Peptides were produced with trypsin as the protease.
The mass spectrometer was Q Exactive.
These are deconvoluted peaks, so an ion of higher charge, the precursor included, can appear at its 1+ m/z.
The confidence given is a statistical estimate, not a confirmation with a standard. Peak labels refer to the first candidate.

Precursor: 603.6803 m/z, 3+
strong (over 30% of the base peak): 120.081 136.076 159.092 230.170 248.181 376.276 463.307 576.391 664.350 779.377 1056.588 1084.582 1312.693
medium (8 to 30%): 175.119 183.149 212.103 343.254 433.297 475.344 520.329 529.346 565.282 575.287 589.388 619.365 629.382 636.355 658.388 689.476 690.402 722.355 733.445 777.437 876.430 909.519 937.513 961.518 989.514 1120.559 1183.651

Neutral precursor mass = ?
1808.019 Da, where the mass equals 3 times (m/z − 1.00728).

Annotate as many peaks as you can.
376.28 y1 +K[TMT6plex], 463.31 y2 +S, 576.39 y3 +I, 689.48 y4 +I, 575.29 b3 +[TMT6plex]-EES, 722.36 b4 +F, 779.38 b5 +G, 876.43 b6 +P, 989.51 b7 +I, 1120.56 b8 +M, 961.52 a7, 120.08 immonium F, 230.17 tag ion

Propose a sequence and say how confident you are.
[TMT6plex]-EESFGPIMIISK[TMT6plex] 99%

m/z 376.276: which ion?
Assignment for m/z 376.276: y1, i.e. the last residue (K), charge 1+.

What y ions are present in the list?
y1, y2, y3 and y4.

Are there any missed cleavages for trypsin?
Zero.